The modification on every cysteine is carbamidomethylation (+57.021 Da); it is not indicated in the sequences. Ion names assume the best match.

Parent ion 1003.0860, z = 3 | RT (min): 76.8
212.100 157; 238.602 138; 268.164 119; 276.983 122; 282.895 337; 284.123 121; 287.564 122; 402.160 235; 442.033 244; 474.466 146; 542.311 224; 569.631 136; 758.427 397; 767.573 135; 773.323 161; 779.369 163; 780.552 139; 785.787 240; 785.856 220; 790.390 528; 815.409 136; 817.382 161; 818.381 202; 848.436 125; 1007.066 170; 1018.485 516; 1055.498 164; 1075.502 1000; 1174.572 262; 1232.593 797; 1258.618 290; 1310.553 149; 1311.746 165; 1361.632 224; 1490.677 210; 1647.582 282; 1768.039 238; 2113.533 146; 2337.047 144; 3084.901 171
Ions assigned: 790.390 -> y8; 1018.485 -> y10; 1075.502 -> y11; 1174.572 -> y12; 1647.582 -> b16
Suggested sequence: KADDDQGEGGDGEEDEWVGPMPSEASTAK
Confidence in the match: uncertain, 60%
Runners-up: none of these [uncertain, 40%]
Precursor neutral mass: 3006.236 Da

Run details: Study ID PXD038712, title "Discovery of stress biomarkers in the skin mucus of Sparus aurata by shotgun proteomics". This one is from Sparus aurata. The sample: material: skin mucus; treatment: hypoxia. The proteins had been digested by trypsin. Which instrument? Q Exactive.